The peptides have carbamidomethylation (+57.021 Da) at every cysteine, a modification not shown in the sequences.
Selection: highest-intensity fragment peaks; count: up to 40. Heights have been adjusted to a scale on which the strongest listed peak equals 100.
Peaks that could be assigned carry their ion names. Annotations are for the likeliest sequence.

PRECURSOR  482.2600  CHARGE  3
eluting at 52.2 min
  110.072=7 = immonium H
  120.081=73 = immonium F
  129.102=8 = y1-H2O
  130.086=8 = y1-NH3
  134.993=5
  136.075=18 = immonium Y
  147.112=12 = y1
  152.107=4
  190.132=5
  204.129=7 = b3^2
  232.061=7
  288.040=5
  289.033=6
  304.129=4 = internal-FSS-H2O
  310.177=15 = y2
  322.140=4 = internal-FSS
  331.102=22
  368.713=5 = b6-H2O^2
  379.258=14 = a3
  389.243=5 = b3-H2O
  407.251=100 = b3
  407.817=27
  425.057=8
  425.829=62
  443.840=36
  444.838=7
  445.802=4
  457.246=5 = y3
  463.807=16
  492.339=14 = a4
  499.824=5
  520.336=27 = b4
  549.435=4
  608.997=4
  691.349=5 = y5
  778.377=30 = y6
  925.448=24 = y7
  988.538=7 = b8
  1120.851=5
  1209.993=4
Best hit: RIHIFSSFFYK
Conf.: 0.90
Alternatives: none
Formula: C72H101N17O15
Theoretical neutral mass: 1443.7663 Da
Precursor error: -5.6 ppm
Source protein: Sentrin-specific protease 6 (SENP6, Q9GZR1)
Protein positions: 706-716
Order taken from the database: R1-H3, S7-F8

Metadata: This one is from Homo sapiens. Spectra were acquired by HCD fragmentation.